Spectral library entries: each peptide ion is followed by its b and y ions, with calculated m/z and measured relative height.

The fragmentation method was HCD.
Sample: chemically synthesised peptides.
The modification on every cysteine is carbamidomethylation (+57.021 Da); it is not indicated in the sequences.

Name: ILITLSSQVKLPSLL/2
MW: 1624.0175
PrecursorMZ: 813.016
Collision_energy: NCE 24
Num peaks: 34
132.102 2 y1
227.175 46 b2
245.186 14 y2
332.218 1 y3
340.259 16 b3
429.271 100 y4
441.307 37 b4
542.355 18 y5
554.391 18 b5
592.866 1 y11^2
598.884 6 b11^2
641.423 9 b6
643.390 14 y12^2
647.411 4 b12^2
670.450 36 y6
690.927 17 b13^2
699.932 13 y13^2
728.455 2 b7
747.469 11 b14^2
756.474 4 y14^2
769.518 26 y7
856.514 9 b8
897.577 11 y8
955.582 19 b9
984.609 29 y9
1071.641 52 y10
1083.677 8 b10
1184.725 16 y11
1196.761 75 b11
1285.773 24 y12
1380.846 9 b13
1398.857 7 y13
1493.930 1 b14
1511.941 1 y14

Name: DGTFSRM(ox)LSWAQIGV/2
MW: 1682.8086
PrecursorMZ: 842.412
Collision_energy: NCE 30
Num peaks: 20
118.086 10 y1
175.108 40 y2
274.103 14 b3
288.192 64 y3
416.250 22 y4
462.716 5 b8^2
487.287 8 y5
506.232 19 b9^2
599.271 44 b10^2
634.790 65 b11^2
664.305 11 b6
673.367 6 y6
698.819 32 b12^2
755.361 22 b13^2
811.340 13 b7
924.424 75 b8
1011.456 93 b9
1197.536 73 b10
1268.573 95 b11
1396.631 100 b12

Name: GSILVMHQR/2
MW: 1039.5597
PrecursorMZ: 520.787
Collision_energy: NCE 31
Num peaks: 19
145.061 3 b2
175.119 10 y1
258.145 28 b3
286.142 7 y4^2
303.178 12 y2
335.676 11 y5^2
371.229 20 b4
392.218 29 y6^2
440.236 29 y3
448.760 10 y7^2
470.297 4 b5
492.276 4 y8^2
571.277 86 y4
601.338 1 b6
670.345 100 y5
738.397 2 b7
783.429 63 y6
866.455 1 b8
896.513 5 y7

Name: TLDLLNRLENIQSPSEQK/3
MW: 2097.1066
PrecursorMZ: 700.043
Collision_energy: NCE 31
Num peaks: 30
147.113 5 y1
215.139 32 b2
275.171 9 y2
294.653 3 y5^2
330.166 31 b3
404.214 2 y3
413.743 2 b7^2
443.250 6 b4
491.246 4 y4
534.806 2 b9^2
556.334 1 b5
588.299 32 y5
591.828 4 b10^2
648.370 2 b11^2
675.331 35 y6
714.876 3 y12^2
771.897 22 y13^2
803.389 18 y7
826.478 6 b7
828.439 27 y14^2
884.981 23 y15^2
916.473 5 y8
939.562 3 b8
942.495 100 y16^2
999.037 3 y17^2
1030.516 7 y9
1068.605 9 b9
1159.559 2 y10
1182.648 16 b10
1295.732 4 b11